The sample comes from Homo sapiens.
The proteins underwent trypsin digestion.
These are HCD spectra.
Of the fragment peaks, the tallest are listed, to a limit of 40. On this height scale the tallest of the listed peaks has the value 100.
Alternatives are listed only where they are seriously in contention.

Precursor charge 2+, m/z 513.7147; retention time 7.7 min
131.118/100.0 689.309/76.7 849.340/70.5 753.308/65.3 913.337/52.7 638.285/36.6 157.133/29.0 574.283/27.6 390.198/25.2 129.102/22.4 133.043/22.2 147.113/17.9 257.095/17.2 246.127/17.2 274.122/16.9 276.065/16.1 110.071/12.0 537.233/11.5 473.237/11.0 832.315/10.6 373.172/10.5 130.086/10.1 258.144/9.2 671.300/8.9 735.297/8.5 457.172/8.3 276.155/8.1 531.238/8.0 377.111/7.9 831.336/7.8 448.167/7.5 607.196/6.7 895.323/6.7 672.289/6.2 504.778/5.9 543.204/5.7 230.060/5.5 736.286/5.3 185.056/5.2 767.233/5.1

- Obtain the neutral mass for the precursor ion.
  1025.415 Da, the result of (m/z minus 1.00728) times 2.

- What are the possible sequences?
  LC(+57.02)DTM(+15.99)NEK
Chance of being right: 0.99

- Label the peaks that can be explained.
  689.309 y6-CH4SO, 849.340 y7-CH4SO, 753.308 y6, 913.337 y7, 638.285 y5, 574.283 y5-CH4SO, 390.198 y3, 129.102 y1-H2O, 133.043 C(cam) immonium, 147.113 y1, 246.127 a2, 274.122 b2, 537.233 y4, 473.237 y4-CH4SO, 373.172 y3-NH3, 130.086 y1-NH3, 258.144 y2-H2O, 735.297 y6-H2O, 457.172 y7 2+, 276.155 y2, 377.111 C(+57.02)DT internal, 448.167 y7-H2O 2+, 895.323 y7-H2O, 736.286 y6-NH3

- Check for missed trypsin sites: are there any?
  No, none.